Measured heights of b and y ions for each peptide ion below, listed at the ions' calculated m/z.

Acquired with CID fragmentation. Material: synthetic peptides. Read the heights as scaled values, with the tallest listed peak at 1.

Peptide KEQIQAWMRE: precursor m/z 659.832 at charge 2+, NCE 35
258.145	0.10 b(2)
304.162	0.12 y(2)
314.177	0.01 b(5)++
346.663	0.01 y(5)++
386.203	0.06 b(3)
410.692	0.01 y(6)++
435.202	0.26 y(3)
467.234	0.01 y(7)++
499.287	0.15 b(4)
508.255	0.01 b(8)++
531.263	0.02 y(8)++
586.306	0.64 b(9)++
595.785	0.47 y(9)++
621.281	0.55 y(4)
627.346	0.12 b(5)
692.318	0.80 y(5)
698.383	0.12 b(6)
820.377	1.00 y(6)
884.462	0.13 b(7)
933.461	0.64 y(7)
1015.503	0.12 b(8)
1061.520	0.75 y(8)
1171.604	0.02 b(9)
1190.562	0.92 y(9)

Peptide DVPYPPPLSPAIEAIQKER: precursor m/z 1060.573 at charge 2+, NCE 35
312.155	0.01 b(3)
432.257	0.01 y(3)
475.219	0.01 b(4)
529.304	0.01 y(9)++
560.315	0.02 y(4)
572.271	0.01 b(5)
577.830	0.01 y(10)++
621.346	0.01 y(11)++
669.324	0.02 b(6)
673.399	0.01 y(5)
726.414	0.04 y(13)++
744.436	0.02 y(6)
766.377	0.02 b(7)
774.941	0.05 y(14)++
823.467	1.00 y(15)++
873.479	0.02 y(7)
879.461	0.03 b(8)
908.996	0.01 b(17)++
953.525	0.24 y(17)++
966.493	0.02 b(9)
973.517	0.02 b(18)++
986.563	0.03 y(8)
1003.060	0.09 y(18)++
1063.546	0.01 b(10)
1134.583	0.01 b(11)
1154.653	0.08 y(10)
1241.685	0.03 y(11)
1247.667	0.01 b(12)
1354.769	0.01 y(12)
1376.710	0.01 b(13)
1447.747	0.01 b(14)
1451.822	0.03 y(13)
1548.874	0.07 y(14)
1560.831	0.01 b(15)
1645.927	0.09 y(15)
1688.889	0.01 b(16)
1808.990	0.01 y(16)
1816.984	0.01 b(17)
1946.027	0.01 b(18)

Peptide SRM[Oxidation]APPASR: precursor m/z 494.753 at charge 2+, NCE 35
175.119	0.71 y(1)
244.140	0.42 b(2)
262.151	0.13 y(2)
264.150	0.05 y(5)++
280.136	0.08 b(5)++
299.669	0.01 y(6)++
328.663	0.06 b(6)++
333.188	0.06 y(3)
364.181	0.06 b(7)++
373.187	0.22 y(7)++
391.176	0.29 b(3)
407.697	0.23 b(8)++
430.241	0.49 y(4)
451.237	0.21 y(8)++
462.213	0.36 b(4)
527.294	1.00 y(5)
559.266	0.14 b(5)
598.331	0.63 y(6)
656.318	0.07 b(6)
727.356	0.42 b(7)
745.366	0.77 y(7)
814.388	0.62 b(8)

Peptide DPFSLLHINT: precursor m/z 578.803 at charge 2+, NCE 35
213.087	0.05 b(2)
234.108	0.07 y(2)
299.171	0.01 y(5)++
347.193	0.06 y(3)
360.155	0.22 b(3)
399.229	0.01 y(7)++
405.711	0.02 b(7)++
447.187	0.14 b(4)
462.253	0.06 b(8)++
472.764	0.20 y(8)++
484.251	0.27 y(4)
519.274	1.00 b(9)++
521.290	0.15 y(9)++
560.271	0.21 b(5)
597.336	0.31 y(5)
673.356	0.26 b(6)
710.420	0.24 y(6)
797.452	0.44 y(7)
810.414	0.21 b(7)
923.499	0.36 b(8)
944.520	0.17 y(8)
1037.542	0.19 b(9)
1041.573	0.01 y(9)

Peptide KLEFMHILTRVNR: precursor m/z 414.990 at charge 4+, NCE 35
175.119	0.01 y(1)
182.115	0.01 y(4)+++
186.118	0.01 b(3)++
215.798	0.01 y(5)+++
242.186	0.01 b(2)
253.493	0.01 y(6)+++
272.669	0.01 y(4)++
289.162	0.01 y(2)
291.187	0.01 y(7)+++
323.193	0.03 y(5)++
336.874	0.20 y(8)+++
338.193	0.01 b(8)+++
371.229	0.07 b(3)
379.735	0.42 y(6)++
388.230	0.02 y(3)
393.702	0.07 b(6)++
423.909	0.01 b(10)+++
429.577	0.16 y(10)+++
436.277	0.58 y(7)++
450.244	0.02 b(7)++
472.591	0.18 y(11)+++
504.807	0.20 y(8)++
506.786	0.01 b(8)++
510.285	1.00 y(12)+++
518.297	0.02 b(4)
544.331	0.01 y(4)
557.310	0.03 b(9)++
570.327	0.09 y(9)++
635.360	0.01 b(10)++
643.861	0.31 y(10)++
649.338	0.04 b(5)
708.382	0.07 y(11)++
758.463	0.01 y(6)
786.397	0.01 b(6)
871.547	0.01 y(7)
899.481	0.01 b(7)

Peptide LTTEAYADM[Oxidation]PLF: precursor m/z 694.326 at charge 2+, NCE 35
215.139	0.01 b(2)
279.170	0.01 y(2)
316.187	0.01 b(3)
376.223	0.30 y(3)
445.229	0.04 b(4)
516.266	0.18 b(5)
523.258	0.16 y(4)
638.285	0.21 y(5)
679.330	1.00 b(6)
709.323	0.96 y(6)
750.367	0.18 b(7)
865.394	0.16 b(8)
872.386	0.24 y(7)
943.423	0.08 y(8)
1012.429	0.42 b(9)
1072.466	0.03 y(9)
1109.482	0.03 b(10)
1173.513	0.01 y(10)
1222.566	0.13 b(11)
1274.561	0.01 y(11)